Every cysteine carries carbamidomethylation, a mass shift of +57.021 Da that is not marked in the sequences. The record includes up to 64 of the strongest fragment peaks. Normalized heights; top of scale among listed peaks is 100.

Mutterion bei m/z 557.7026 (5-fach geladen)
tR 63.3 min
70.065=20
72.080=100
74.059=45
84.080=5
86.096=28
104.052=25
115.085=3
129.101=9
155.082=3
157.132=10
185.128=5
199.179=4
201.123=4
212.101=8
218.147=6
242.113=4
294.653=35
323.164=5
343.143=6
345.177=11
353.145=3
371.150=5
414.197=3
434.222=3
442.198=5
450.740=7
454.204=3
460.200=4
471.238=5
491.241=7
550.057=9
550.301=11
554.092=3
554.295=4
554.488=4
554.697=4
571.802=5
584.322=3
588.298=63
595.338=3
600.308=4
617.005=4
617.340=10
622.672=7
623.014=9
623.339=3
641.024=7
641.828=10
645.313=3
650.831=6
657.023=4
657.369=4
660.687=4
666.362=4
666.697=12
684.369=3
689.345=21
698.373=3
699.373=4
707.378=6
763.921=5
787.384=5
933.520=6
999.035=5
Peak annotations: 72.080 V immonium, 588.298 y6, 74.059 y1^2, 294.653 y6^2, 86.096 L/I immonium, 104.052 M immonium, 689.345 y7, 70.065 P immonium, 666.697 y19^3, 345.177 y7^2, 641.828 b12-18^2, 157.132 a2, 129.101 y1-18, 212.101 internal PN, 491.241 y5, 622.672 b17^3, 450.740 b8^2, 218.147 y2, 707.378 b13^2, 933.520 b17^2, 343.143 internal PNM, 650.831 b12^2, 763.921 b14^2, 571.802 b10^2, 84.080 K-17 immonium, 999.035 b18^2, 787.384 b7, 185.128 b2, 471.238 internal KPNM, 201.123 y2-17, 242.113 internal PGS, 600.308 b11^2, 699.373 b19^3, 554.295 p-17^5, 666.362 b18^3, 554.092 p-18^5, 414.197 b4, 698.373 b13-18^2, 434.222 y4, 155.082 internal PG
Rank 1: ALNDHHVLLEGTLLKPNMVTPGSEAK [99%]
Mods: none; Precursor mass error: +4.5 ppm; Matched intensity: 82%; Protein: Fructose-bisphosphate aldolase (L484_013807, W9R450); Residues: 211-236

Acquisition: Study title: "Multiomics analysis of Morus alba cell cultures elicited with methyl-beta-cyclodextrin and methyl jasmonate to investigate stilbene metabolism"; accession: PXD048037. The biological source of the sample is Morus alba. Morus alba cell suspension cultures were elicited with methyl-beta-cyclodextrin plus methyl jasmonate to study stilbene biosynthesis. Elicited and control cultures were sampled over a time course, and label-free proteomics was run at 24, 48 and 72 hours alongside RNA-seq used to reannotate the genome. Sample details: material: suspension culture cells; extract: total protein, phenol extraction, tryptic digest; time: 72 h. Digestion enzyme: trypsin. Tandem mass spectra were obtained on 6550 iFunnel Q-TOF LC/MS by means of CID fragmentation.